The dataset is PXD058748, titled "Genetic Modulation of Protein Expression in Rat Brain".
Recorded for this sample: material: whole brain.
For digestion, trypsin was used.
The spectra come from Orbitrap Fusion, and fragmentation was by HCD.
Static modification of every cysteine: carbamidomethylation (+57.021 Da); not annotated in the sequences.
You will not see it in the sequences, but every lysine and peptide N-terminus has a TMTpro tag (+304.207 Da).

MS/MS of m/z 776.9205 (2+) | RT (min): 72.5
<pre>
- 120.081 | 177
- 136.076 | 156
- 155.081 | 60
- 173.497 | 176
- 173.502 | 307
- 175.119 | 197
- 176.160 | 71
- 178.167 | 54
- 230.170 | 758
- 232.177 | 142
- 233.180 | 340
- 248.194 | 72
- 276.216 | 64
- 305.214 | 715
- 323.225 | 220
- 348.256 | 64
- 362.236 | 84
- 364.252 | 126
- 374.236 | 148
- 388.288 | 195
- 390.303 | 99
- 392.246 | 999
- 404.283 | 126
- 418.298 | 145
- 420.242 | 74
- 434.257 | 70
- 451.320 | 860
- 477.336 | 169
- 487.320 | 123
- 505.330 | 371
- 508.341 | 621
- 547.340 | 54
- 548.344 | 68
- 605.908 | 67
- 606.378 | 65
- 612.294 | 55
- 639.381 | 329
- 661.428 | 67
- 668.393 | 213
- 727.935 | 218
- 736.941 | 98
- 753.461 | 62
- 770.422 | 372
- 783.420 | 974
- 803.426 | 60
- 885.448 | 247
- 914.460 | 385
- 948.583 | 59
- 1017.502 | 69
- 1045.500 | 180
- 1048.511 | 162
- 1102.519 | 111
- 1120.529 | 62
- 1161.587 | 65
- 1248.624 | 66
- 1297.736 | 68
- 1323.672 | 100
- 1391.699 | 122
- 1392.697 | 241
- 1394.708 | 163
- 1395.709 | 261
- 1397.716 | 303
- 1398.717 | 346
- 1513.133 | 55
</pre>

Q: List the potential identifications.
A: SIYDMMGK, near certain, 99%

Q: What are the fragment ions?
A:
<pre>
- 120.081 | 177 n/a
- 136.076 | 156 Y immonium
- 155.081 | 60 n/a
- 173.497 | 176 n/a
- 173.502 | 307 n/a
- 175.119 | 197 n/a
- 176.160 | 71 n/a
- 178.167 | 54 n/a
- 230.170 | 758 n/a
- 232.177 | 142 n/a
- 233.180 | 340 n/a
- 248.194 | 72 n/a
- 276.216 | 64 n/a
- 305.214 | 715 whole tag
- 323.225 | 220 n/a
- 348.256 | 64 n/a
- 362.236 | 84 n/a
- 364.252 | 126 a1
- 374.236 | 148 n/a
- 388.288 | 195 n/a
- 390.303 | 99 n/a
- 392.246 | 999 b1
- 404.283 | 126 n/a
- 418.298 | 145 n/a
- 420.242 | 74 n/a
- 434.257 | 70 n/a
- 451.320 | 860 y1
- 477.336 | 169 a2
- 487.320 | 123 b2-H2O
- 505.330 | 371 b2
- 508.341 | 621 y2
- 547.340 | 54 n/a
- 548.344 | 68 n/a
- 605.908 | 67 n/a
- 606.378 | 65 n/a
- 612.294 | 55 n/a
- 639.381 | 329 y3
- 661.428 | 67 n/a
- 668.393 | 213 b3
- 727.935 | 218 n/a
- 736.941 | 98 n/a
- 753.461 | 62 n/a
- 770.422 | 372 y4
- 783.420 | 974 b4
- 803.426 | 60 n/a
- 885.448 | 247 y5
- 914.460 | 385 b5
- 948.583 | 59 n/a
- 1017.502 | 69 a6
- 1045.500 | 180 b6
- 1048.511 | 162 y6
- 1102.519 | 111 b7
- 1120.529 | 62 n/a
- 1161.587 | 65 y7
- 1248.624 | 66 n/a
- 1297.736 | 68 n/a
- 1323.672 | 100 n/a
- 1391.699 | 122 n/a
- 1392.697 | 241 n/a
- 1394.708 | 163 n/a
- 1395.709 | 261 n/a
- 1397.716 | 303 n/a
- 1398.717 | 346 n/a
- 1513.133 | 55 n/a
</pre>